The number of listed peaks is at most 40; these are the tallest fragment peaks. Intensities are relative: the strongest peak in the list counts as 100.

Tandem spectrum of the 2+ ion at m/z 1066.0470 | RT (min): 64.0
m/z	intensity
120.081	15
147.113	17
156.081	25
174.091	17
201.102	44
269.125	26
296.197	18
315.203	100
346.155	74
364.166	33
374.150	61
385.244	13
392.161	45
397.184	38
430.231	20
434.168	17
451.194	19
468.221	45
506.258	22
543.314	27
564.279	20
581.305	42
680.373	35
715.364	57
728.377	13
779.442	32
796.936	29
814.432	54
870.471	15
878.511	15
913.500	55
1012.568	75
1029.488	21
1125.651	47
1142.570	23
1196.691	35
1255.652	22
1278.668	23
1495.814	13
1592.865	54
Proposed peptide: (+42.01)-WYFPGNQAIVVVGDIDPAK
Confidence in the match: 80%
Observed mass: 2130.079 Da
Peak annotations:
  315.203 y3
  1012.568 y10
  374.150 b2-H2O
  715.364 y7
  913.500 y9
  814.432 y8
  1592.865 y16
  1125.651 y11
  468.221 internal PGNQA
  392.161 b2
  201.102 a1
  581.305 internal PGNQAI
  397.184 internal PGNQ
  1196.691 y12
  364.166 a2
  796.936 y16²⁺
  543.314 y5
  269.125 internal PGN
  430.231 y4
  147.113 y1
  870.471 y17²⁺
  120.081 immonium F
  1495.814 y15

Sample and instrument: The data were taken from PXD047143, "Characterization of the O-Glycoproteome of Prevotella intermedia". Sample: Prevotella intermedia ATCC 25611 = DSM 20706. Conditions of this sample: strain: ATCC 25611. The proteins were cleaved with trypsin. Spectra were acquired on Orbitrap Fusion Lumos.